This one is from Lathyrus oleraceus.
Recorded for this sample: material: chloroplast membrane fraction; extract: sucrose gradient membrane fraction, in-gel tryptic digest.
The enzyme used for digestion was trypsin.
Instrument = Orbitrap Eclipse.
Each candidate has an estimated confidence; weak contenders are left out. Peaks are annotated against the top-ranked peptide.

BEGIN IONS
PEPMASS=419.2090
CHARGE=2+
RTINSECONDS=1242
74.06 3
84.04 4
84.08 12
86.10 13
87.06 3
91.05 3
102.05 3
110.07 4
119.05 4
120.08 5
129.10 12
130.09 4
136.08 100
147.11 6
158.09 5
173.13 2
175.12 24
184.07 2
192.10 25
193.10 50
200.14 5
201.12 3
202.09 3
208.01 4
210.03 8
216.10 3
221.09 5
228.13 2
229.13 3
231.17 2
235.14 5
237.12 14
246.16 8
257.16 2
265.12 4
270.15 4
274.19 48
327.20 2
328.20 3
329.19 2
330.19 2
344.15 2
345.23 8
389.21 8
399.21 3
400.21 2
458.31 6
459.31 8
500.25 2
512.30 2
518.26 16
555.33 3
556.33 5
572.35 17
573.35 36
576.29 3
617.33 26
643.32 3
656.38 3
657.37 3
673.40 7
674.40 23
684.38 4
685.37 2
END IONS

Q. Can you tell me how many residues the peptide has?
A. The peptide has 7 residues.

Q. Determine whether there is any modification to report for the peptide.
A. Negative.

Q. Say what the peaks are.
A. {"y1 +R": 175.12, "y2 +V": 274.19, "y3 +D": 389.21, "y4 +E": 518.26, "y5 +V": 617.33, "b2 +GY": 221.09, "y1-17": 158.09, "y2-17": 257.16, "y4-18": 500.25, "a2": 193.10, "int(VED)": 344.15, "Imm-E-18": 84.04, "Imm-E": 102.05, "Imm-Y": 136.08}

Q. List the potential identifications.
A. GYVEDVR (firm)
Likely also present: YTNLVAR, charge 2, m/z 418.74; its peaks: y2 246.16, b2 265.12, y3 345.23, y4 458.31, y5 572.35, y6 673.40